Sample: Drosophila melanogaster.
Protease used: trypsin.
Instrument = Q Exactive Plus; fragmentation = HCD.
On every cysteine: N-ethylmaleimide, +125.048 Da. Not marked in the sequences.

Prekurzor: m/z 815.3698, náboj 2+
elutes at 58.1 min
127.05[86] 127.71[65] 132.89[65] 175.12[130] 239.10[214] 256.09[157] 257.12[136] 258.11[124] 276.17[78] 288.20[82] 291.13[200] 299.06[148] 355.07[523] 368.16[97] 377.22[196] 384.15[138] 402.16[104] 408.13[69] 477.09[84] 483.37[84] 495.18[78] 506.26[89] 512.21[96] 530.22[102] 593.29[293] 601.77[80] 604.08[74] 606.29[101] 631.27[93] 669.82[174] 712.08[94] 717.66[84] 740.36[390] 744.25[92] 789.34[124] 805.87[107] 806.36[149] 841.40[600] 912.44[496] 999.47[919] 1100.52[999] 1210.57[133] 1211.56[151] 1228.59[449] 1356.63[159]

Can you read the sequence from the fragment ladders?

Precursor m/z 815.3698 at 2+ works out to 1628.725 Da neutral mass.

y series from the C-terminal end, starting value H2O + H+ (19.018):
y1 175.12: +156.10 = R
y2 276.17: +101.05 = T
y3 377.22: +101.05 = T
y4 506.26: +129.04 = a mass that would fit E
y5 593.29: +87.03 = S
y6 740.36: +147.07 = F
y7 841.40: +101.04 = T
y8 912.44: +71.04 = A
y9 999.47: +87.03 = S
y10 1100.52: +101.05 = T
y11 1228.59: +128.07 = Q
y12 1356.63: +128.04 = Q
Last y ion to MH+: 273.10 = maybe S + W; order not shown

The b-ion series, read from the N-terminus, with a start of 1.007 (one proton):
b(n) 402.16: +401.15 = a gap that this step does not resolve
b(n) 530.22: +128.06 = Q
b(n) 631.27: +101.05 = T
b(n) 789.34: +158.07 = maybe A + S, or G + T; order not shown

Putting the steps together: [273.10 Da]QQTSATFS[129.04 Da]TTR. This is not a full sequence.

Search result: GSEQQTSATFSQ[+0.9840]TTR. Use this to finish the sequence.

GSE weighs 273.096, for the gap of 273.10.
Q[+0.9840] weighs 129.043, for the gap of 129.04.
Total: 1628.728 Da calculated, 1628.725 Da from the precursor.

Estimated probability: 99%
Identified fragments: 1100.52 y10+ | 999.47 y9+ | 841.40 y7+ | 912.44 y8+ | 1228.59 y11+ | 740.36 y6+ | 593.29 y5+ | 377.22 y3+ | 669.82 y12-H2O++ | 1356.63 y12+ | 256.09 b3-H2O+ | 1211.56 y11-NH3+ | 806.36 parent-H2O++ | 384.15 b4-H2O+ | 257.12 int. QQ | 1210.57 y11-H2O+ | 175.12 y1+ | 258.11 int. EQ | 789.34 b8+ | 402.16 b4+ | 530.22 b5+ | 512.21 b5-H2O+ | 631.27 b6+ | 506.26 y4+ | 127.05 b2-H2O+ | 276.17 y2+